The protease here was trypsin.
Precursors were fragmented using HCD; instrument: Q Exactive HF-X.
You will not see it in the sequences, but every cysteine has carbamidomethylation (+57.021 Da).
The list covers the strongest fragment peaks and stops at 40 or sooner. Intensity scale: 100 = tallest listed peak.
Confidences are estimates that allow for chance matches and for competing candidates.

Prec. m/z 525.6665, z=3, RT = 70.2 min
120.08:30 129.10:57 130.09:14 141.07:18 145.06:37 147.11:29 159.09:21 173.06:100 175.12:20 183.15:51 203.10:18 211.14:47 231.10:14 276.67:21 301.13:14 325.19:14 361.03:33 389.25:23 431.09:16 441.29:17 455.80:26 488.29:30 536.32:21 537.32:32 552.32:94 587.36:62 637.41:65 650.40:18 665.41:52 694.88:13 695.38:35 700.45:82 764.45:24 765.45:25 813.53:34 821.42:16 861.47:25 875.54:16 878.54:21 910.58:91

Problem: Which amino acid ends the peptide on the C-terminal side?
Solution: Arginine [R].

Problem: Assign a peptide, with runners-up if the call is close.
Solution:
#1 GRLPQIPLIVK(gg)AR | secure, 99%

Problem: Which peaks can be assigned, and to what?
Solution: [(175.12, "y1"), (276.67, "b5²⁺"), (455.80, "y7²⁺"), (488.29, "y3"), (552.32, "b5"), (587.36, "y4"), (637.41, "a6"), (665.41, "b6"), (700.45, "y5"), (813.53, "y6"), (875.54, "b8"), (910.58, "y7")]

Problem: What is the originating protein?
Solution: 60s ribosomal protein l28 (A0A0F7SY71), residues 115 to 127.

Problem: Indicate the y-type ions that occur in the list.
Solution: y1, y3, y4, y5, y6 and y7.

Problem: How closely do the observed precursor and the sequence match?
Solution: The theoretical m/z is 525.6666, which gives an error of -0.2 ppm.

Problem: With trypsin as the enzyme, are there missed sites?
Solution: 1; cleavage was missed after R2.